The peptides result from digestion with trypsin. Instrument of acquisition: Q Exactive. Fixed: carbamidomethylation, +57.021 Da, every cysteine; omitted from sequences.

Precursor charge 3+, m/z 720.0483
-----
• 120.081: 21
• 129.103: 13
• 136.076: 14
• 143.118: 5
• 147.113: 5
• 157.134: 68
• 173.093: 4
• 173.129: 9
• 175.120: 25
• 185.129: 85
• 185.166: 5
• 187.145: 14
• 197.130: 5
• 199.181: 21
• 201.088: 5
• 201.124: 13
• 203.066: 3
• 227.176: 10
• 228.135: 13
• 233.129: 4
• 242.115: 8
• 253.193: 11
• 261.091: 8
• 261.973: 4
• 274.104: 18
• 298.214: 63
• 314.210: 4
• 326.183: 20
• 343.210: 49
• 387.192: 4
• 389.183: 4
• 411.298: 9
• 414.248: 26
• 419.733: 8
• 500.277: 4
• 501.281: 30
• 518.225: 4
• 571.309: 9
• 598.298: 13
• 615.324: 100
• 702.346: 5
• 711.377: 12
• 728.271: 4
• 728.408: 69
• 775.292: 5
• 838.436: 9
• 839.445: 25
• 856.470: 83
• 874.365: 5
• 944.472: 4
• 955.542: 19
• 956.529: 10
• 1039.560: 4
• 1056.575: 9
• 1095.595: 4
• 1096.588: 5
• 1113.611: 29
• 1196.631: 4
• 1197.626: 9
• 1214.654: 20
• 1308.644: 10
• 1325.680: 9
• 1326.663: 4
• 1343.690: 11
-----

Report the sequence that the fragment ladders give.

Precursor record: m/z 720.0483 | charge 3+ | neutral mass 2157.123 Da.

y series from the C-terminal end, starting value H2O + H+ (19.018):
y1 175.120: +156.102 = R
y3 343.210: +168.090 = tentatively A + P, order unknown
y4 414.248: +71.038 = A
y5 501.281: +87.033 = S
y6 615.324: +114.043 = N
y7 728.408: +113.084 = L/I
y8 856.470: +128.062 = Q
y9 955.542: +99.072 = V
y10 1056.575: +101.033 = T
y11 1113.611: +57.036 = G
y12 1214.654: +101.043 = T
y13 1343.690: +129.036 = E
The gap from the last y ion to the whole peptide (MH+) is 814.44, which corresponds to a gap, left open

Series: b; read from: N-terminus; start: a proton (1.007):
b2 185.129: +184.122 = tentatively A + L/I, order unknown
b3 298.214: +113.085 = L/I
b4 411.298: +113.084 = L/I
b? 944.472: +533.174 = a gap, left open

b 411.298 plus y 1343.690 differs from the neutral mass plus two protons by 404.15 = a gap, left open

Reading, N- to C-terminus: (184.122 Da)LL(404.15 Da)ETGTVQLNSA(168.090 Da)R (unresolved stretches are given as masses). Each L may be isoleucine.

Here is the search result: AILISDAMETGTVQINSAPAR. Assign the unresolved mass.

184.122 = AI (calculated 184.121)
404.15 = SDAM (calculated 404.137)
168.090 = PA (calculated 168.090)
Calculated mass 2157.110 Da; observed 2157.123 Da.

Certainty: confident, 99%
Peaks accounted for: 157.13 (a2+) | 173.13 (internal IS-CO) | 175.12 (y1+) | 185.13 (b2+) | 199.18 (internal IL-CO) | 201.12 (internal IS) | 203.07 (internal SD) | 227.18 (internal IL) | 228.14 (internal VQ) | 261.09 (internal ME) | 274.10 (internal SDA) | 298.21 (b3+) | 314.21 (internal LIS) | 326.18 (y3-NH3+) | 343.21 (y3+) | 387.19 (internal ISDA) | 411.30 (b4+) | 414.25 (y4+) | 419.73 (y8-H2O++) | 501.28 (y5+) | 598.30 (y6-NH3+) | 615.32 (y6+) | 711.38 (y7-NH3+) | 728.41 (y7+) | 839.45 (y8-NH3+) | 856.47 (y8+) | 944.47 (b9+) | 955.54 (y9+) | 1039.56 (y10-NH3+) | 1056.58 (y10+) | 1095.60 (y11-H2O+) | 1096.59 (y11-NH3+) | 1113.61 (y11+) | 1197.63 (y12-NH3+) | 1214.65 (y12+) | 1325.68 (y13-H2O+) | 1326.66 (y13-NH3+) | 1343.69 (y13+)